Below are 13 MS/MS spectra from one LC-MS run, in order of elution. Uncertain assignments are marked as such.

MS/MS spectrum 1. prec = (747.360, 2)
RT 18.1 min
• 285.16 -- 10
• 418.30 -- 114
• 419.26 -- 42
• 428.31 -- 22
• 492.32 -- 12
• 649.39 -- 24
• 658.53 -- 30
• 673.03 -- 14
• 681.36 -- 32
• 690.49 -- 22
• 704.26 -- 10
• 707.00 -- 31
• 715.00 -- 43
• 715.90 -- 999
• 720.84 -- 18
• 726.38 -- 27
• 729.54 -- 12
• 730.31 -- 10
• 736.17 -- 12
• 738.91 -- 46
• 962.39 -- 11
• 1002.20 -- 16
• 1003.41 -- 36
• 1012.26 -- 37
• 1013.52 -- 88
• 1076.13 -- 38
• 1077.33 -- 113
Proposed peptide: [+229.1629]-M[+15.9949]DLVQEDQRD
How sure: 40%
Could also be: none of these (60%)
Ion assignments: 418.30 y3, 419.26 y3 M+1, 704.26 b4

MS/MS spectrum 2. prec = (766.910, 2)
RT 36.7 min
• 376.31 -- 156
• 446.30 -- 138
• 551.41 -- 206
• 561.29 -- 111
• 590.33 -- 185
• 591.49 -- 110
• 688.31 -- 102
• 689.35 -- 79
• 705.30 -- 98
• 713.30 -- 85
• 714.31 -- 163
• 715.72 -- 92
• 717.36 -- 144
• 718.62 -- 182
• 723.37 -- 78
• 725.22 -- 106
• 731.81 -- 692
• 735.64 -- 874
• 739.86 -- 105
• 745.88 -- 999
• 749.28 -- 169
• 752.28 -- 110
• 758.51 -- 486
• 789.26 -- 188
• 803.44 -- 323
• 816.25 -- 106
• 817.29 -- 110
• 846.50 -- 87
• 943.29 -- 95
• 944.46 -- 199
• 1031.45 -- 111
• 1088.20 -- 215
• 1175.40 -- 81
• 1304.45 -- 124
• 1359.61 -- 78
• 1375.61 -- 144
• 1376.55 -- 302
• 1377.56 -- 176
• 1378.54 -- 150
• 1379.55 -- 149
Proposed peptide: [+229.1629]-SEGSPETLTNLR
How sure: 65%
Could also be: none of these (35%)
Ion assignments: 446.30 b2, 590.33 b4, 717.36 y6, 816.25 b6, 846.50 y7

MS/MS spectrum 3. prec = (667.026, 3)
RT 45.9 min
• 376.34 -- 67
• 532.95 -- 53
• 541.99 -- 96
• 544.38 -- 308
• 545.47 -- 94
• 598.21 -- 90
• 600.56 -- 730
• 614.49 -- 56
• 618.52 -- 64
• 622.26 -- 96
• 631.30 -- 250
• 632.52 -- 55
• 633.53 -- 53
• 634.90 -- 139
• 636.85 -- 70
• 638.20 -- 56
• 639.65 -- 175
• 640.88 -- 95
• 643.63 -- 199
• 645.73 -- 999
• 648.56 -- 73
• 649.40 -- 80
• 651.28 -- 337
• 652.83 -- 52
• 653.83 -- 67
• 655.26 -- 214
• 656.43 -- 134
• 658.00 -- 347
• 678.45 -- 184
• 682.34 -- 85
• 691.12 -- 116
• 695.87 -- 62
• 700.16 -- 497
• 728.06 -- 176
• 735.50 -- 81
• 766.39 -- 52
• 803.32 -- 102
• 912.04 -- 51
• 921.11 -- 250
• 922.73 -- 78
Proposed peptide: [+229.1629]-GSPEPHTM[+15.9949]IC[+57.0215]VPAK[+229.1629] selected as M+1
How sure: 95%
Backbone bonds with an ion: 7 of 13 | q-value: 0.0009
Ion assignments: 376.34 y1, 541.99 b8 2+, 544.38 y3, 545.47 y3 M+1, 598.21 b9 2+, 600.56 b4, 643.63 y4, 651.28 y9 2+, 678.45 b10 2+, 691.12 y10-H2O 2+, 700.16 y10 2+, 728.06 b11 2+, 803.32 y5 or b13-H2O 2+

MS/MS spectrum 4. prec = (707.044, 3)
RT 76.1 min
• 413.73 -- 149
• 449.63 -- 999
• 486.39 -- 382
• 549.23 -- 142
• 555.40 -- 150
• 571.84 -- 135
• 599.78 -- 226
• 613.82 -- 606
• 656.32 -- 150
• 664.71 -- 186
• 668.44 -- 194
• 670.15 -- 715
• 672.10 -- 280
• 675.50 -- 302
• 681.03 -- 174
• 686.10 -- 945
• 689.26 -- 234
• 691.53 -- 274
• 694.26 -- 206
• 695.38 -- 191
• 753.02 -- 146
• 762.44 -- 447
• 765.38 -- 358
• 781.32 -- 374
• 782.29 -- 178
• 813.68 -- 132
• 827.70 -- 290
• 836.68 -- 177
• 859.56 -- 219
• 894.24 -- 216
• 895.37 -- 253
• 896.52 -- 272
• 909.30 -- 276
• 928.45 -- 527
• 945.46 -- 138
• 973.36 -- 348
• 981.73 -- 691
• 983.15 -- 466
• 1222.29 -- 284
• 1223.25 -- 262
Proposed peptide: [+229.1629]-VLSRPN[+0.9840]AQELPSMYQR
How sure: 85%
Could also be: none of these (15%)
Backbone bonds with an ion: 7 of 15
Ion assignments: 449.63 b6 2+, 549.23 b8 2+, 613.82 b9 2+, 670.15 b10 2+, 753.02 b12-H2O 2+, 781.32 y6, 827.70 b13 2+, 894.24 y7, 909.30 b14 2+, 973.36 b15 2+, 1222.29 y10, 1223.25 y10 M+1

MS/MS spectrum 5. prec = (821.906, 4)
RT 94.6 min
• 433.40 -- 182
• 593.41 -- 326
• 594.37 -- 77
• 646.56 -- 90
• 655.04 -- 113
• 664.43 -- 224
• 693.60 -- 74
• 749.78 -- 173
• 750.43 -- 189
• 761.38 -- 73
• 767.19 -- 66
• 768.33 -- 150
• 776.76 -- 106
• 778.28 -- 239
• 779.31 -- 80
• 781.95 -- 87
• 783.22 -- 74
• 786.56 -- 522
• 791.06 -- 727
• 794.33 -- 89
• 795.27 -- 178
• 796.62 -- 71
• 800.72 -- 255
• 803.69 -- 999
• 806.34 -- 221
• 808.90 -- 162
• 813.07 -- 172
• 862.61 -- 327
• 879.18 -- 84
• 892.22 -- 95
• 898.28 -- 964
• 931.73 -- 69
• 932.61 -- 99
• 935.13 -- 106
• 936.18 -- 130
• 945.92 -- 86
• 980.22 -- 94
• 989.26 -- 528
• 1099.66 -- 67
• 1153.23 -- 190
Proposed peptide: no reliable match

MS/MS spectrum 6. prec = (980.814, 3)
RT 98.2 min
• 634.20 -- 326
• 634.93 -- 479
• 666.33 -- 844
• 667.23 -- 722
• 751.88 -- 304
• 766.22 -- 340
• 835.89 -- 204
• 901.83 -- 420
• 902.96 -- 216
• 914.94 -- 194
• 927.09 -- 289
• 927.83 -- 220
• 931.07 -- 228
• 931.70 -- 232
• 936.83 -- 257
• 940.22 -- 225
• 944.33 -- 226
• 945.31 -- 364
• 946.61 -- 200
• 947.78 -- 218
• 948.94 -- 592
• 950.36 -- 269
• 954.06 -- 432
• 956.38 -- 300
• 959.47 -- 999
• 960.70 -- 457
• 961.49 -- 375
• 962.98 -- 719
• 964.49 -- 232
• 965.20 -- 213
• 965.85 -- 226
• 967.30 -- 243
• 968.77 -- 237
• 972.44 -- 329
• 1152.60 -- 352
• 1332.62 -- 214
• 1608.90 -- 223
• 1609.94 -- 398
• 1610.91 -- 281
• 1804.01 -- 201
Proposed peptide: none found

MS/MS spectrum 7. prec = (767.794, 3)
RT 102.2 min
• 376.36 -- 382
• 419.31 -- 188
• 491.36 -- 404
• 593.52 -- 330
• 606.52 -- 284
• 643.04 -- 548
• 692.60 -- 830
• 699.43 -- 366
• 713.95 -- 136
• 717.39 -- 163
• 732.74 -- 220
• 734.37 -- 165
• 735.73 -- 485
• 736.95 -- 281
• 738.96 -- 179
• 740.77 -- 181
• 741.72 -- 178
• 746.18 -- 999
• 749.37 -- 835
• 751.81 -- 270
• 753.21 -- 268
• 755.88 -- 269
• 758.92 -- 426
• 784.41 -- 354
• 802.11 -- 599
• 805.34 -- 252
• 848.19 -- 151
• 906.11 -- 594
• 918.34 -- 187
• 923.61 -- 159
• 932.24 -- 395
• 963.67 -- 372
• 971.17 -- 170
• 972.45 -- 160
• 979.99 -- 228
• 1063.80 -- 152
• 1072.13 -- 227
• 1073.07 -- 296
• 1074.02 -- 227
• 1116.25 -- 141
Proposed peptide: [+229.1629]-IIAGDK[+229.1629]EVVIAQN[+0.9840]DK[+229.1629]
How sure: 99%
Backbone bonds with an ion: 11 of 14 | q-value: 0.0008
Ion assignments: 376.36 y1, 491.36 y2, 593.52 b7 2+, 606.52 y3, 643.04 b8 2+, 692.60 b9 2+, 699.43 b5, 717.39 y4-NH3, 734.37 y4, 749.37 b10 2+, 784.41 b11 2+, 802.11 y10 2+, 805.34 y5, 906.11 b13 2+, 923.61 y13 2+, 963.67 b14 2+, 971.17 y14-H2O 2+, 979.99 y14 2+

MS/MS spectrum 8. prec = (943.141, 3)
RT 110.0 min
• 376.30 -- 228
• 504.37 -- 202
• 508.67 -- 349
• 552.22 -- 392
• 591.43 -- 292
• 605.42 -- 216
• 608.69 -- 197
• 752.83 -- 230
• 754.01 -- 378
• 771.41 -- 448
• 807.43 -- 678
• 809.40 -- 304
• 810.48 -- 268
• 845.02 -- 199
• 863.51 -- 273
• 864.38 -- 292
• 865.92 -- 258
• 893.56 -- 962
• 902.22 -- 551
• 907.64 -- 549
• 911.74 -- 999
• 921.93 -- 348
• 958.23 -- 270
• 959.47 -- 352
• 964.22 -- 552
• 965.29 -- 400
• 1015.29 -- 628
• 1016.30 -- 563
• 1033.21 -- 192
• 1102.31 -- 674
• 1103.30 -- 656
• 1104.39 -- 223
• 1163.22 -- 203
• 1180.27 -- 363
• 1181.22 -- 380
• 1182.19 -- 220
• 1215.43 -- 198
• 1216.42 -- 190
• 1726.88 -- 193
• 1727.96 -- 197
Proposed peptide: [+229.1629]-M[+15.9949]TSQEAAC[+57.0215]FP[+15.9949]DIISGPQQTQK[+229.1629]
How sure: 30%
Could also be: none of these (70%)
Ion assignments: 376.30 y1, 504.37 y2, 605.42 y3, 608.69 y9 2+, 863.51 b13 2+, 958.23 y6, 964.22 b7, 965.29 b7 M+1, 1015.29 y7, 1102.31 y8, 1215.43 y9, 1216.42 y9 M+1

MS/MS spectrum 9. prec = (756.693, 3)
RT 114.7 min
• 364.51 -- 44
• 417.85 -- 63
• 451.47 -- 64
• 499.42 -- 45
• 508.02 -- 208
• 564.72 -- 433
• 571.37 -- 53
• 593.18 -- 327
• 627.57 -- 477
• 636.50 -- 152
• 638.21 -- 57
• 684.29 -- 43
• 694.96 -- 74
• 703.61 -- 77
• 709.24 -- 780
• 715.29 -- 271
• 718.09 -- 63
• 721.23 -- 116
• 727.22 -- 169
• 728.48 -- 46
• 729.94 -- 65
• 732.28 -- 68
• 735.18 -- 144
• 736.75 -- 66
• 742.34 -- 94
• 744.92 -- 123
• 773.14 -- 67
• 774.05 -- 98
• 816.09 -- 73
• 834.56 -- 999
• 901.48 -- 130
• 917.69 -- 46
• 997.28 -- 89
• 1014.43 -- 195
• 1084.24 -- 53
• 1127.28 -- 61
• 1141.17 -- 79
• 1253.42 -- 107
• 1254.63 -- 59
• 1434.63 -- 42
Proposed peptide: [+229.1629]-LDQEDALLGSYP[+15.9949]VDDGC[+57.0215]R
How sure: 35%
Could also be: none of these (65%)
Ion assignments: 508.02 b7 2+, 564.72 b8 2+, 571.37 y10 2+, 593.18 b9 2+, 627.57 y11 2+, 636.50 b10 2+, 684.29 y12 2+, 709.24 b11-H2O 2+, 715.29 b4, 721.23 y6, 774.05 b12 2+, 901.48 b6, 997.28 y8, 1014.43 b7, 1084.24 y9, 1434.63 b11

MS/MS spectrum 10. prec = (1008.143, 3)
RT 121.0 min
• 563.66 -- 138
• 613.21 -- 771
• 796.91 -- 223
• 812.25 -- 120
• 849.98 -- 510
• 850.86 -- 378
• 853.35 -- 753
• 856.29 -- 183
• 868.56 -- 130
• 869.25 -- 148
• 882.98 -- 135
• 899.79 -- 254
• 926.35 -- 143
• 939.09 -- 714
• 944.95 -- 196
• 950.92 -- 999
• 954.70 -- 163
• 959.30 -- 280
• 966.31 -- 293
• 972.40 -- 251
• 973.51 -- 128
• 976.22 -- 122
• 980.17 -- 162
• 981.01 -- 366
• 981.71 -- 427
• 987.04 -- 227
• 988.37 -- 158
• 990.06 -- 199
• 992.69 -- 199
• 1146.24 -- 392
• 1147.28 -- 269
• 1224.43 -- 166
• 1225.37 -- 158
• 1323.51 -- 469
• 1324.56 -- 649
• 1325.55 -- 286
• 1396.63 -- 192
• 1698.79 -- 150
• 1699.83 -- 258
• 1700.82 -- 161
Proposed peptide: [+229.1629]-GEPLWAQN[+0.9840]VVPEAEGEDDPAGEAQAGR
How sure: 45%
Could also be: [+229.1629]-GEPLWAQ[+0.9840]NVVPEAEGEDDPAGEAQAGR (10%); none of these (45%)
Ion assignments (first sequence): 613.21 y6-H2O or b9 2+, 812.25 b5, 849.98 y17 2+, 856.29 y9, 899.79 y18 2+, 1324.56 b10, 1325.55 b10 M+1, 1396.63 b25 2+, 1698.79 y17

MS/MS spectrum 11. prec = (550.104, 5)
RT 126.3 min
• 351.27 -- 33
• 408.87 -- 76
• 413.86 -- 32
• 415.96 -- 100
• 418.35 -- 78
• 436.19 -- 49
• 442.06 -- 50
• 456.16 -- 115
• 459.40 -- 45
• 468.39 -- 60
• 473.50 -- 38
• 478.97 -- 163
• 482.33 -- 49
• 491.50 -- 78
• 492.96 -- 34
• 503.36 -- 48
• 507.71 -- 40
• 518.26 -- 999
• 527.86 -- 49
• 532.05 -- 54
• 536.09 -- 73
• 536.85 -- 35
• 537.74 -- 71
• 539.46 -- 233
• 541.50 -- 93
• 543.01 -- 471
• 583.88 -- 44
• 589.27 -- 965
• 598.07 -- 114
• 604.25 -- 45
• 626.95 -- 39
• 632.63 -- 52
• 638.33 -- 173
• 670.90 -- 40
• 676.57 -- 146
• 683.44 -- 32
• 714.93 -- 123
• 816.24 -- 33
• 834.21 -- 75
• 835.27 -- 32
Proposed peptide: [+229.1629]-ESGTDDFNVWIGLHDPK[+229.1629]K[+229.1629] selected as M+1
How sure: 98%
Backbone bonds with an ion: 6 of 17 | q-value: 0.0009
Ion assignments: 415.96 y3 2+, 503.36 b3, 518.26 y9 3+, 589.27 y11 3+ or b9-H2O 2+, 598.07 b9 2+, 604.25 b4, 638.33 y12 3+, 676.57 y13 3+, 714.93 y14 3+

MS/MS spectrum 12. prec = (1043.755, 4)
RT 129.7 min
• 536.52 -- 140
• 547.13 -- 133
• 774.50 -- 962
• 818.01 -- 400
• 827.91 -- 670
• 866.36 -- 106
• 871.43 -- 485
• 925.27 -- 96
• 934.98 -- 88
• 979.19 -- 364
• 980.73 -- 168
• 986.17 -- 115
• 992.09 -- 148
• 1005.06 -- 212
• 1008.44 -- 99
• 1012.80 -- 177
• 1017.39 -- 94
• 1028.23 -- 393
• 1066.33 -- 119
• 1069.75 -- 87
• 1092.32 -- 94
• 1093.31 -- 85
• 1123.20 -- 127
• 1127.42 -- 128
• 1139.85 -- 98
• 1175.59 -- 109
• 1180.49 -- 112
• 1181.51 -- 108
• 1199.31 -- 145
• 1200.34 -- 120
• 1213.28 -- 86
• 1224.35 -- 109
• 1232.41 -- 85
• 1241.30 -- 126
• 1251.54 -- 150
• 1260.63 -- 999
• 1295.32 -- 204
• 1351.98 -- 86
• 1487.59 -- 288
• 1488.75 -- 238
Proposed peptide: [+229.1629]-VGYTTDISGTSC[+57.0215]IDLDEC[+57.0215]SQSPK[+229.1629]P[+15.9949]C[+57.0215]NYIC[+57.0215]K[+229.1629]
How sure: 35%
Could also be: none of these (65%)
Ion assignments: 866.36 b6, 934.98 y11 2+, 979.19 b7, 1066.33 b8, 1123.20 b9 or y14 2+, 1180.49 y15 2+, 1199.31 y7, 1200.34 y7 M+1, 1224.35 b10, 1487.59 b23 2+

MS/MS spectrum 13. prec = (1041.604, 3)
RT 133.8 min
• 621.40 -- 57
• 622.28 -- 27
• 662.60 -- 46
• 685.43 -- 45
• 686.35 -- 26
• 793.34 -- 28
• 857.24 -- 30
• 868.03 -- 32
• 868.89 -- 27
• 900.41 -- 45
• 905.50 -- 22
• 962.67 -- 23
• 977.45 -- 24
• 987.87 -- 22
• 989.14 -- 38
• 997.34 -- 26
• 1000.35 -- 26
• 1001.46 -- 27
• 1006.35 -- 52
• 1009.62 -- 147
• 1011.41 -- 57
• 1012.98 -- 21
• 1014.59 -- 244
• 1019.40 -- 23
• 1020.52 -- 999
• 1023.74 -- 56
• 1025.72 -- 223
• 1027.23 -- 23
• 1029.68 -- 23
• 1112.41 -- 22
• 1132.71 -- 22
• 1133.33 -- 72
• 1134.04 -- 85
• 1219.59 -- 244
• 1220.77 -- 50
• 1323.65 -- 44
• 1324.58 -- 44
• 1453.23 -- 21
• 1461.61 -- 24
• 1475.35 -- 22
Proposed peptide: [+229.1629]-IANLLK[+229.1629]PDK[+229.1629]EIVQ[+0.9840]DGDHM[+15.9949]IIR
How sure: 20%
Could also be: [+229.1629]-IAN[+0.9840]LLK[+229.1629]PDK[+229.1629]EIVQDGDHM[+15.9949]IIR (5%); [+229.1629]-IANLLK[+229.1629]PDK[+229.1629]EIVQDGDHM[+15.9949]IIR selected as M+1 (5%); none of these (70%)
Ion assignments (first sequence): 685.43 y5, 686.35 y5 M+1, 857.24 y7, 900.41 y13 2+, 905.50 b10 2+, 1006.35 y15 2+, 1011.41 b12 2+, 1134.04 b14 2+, 1219.59 b16 2+, 1323.65 b8, 1324.58 b8 M+1

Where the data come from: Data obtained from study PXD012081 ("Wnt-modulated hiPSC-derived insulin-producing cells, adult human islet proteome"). Material from Homo sapiens was analysed. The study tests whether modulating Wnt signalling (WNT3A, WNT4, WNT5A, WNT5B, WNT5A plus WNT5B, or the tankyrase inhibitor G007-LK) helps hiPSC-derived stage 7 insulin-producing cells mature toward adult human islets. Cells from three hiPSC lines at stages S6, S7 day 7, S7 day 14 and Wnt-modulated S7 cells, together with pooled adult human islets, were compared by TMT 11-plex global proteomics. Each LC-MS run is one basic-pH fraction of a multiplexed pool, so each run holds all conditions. Conditions of this sample: run type: fraction series; material: hiPSC-derived pancreatic endocrine cells and adult pancreatic islets (mixed in TMT pool); extract: basic pH reversed-phase peptide fraction. Protein digestion was performed with trypsin. How were the spectra acquired? On Orbitrap Fusion, using CID. Fragment masses are of low resolution, good to about 0.5 m/z.